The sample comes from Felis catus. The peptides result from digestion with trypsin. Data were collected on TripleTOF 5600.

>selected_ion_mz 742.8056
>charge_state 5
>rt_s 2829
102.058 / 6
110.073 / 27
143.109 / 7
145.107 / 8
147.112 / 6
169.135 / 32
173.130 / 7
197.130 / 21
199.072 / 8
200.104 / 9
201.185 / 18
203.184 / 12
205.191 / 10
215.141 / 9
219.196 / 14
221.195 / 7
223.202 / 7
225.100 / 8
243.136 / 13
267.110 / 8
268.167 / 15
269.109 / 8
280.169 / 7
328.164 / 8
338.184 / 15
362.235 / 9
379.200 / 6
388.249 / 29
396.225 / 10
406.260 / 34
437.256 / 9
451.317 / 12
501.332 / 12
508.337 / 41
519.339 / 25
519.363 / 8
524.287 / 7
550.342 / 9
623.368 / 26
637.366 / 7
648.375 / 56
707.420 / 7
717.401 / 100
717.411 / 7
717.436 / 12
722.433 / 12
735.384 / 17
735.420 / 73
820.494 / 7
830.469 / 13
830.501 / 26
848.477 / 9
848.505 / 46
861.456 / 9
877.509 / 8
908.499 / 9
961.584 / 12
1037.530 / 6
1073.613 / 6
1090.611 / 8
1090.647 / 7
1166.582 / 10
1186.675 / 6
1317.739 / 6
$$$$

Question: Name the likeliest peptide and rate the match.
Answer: [iTRAQ8plex]-TIESILEPVAQQISHLVIMHEEGEVDGK[iTRAQ8plex]
ID confidence: almost certain

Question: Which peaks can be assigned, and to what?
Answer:
  110.07 imm. H
  169.14 int PV-CO
  197.13 int PV
  200.10 int AQ
  243.14 int IE
  267.11 int HE
  268.17 int PVA
  338.18 int ISH
  396.23 int PVAQ
  406.26 b1
  451.32 y1
  501.33 b2-H2O
  508.34 y2
  519.34 b2
  623.37 y3
  637.37 int PVAQQI
  648.38 b3
  707.42 a4
  717.41 b4-H2O
  722.43 y4
  735.42 b4
  830.50 b5-H2O
  848.51 b5
  908.50 y6
  961.58 b6
  1037.53 y7
  1073.61 b17-NH3 2+
  1090.65 b7
  1166.58 y8

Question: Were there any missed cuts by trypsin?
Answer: The peptide contains none.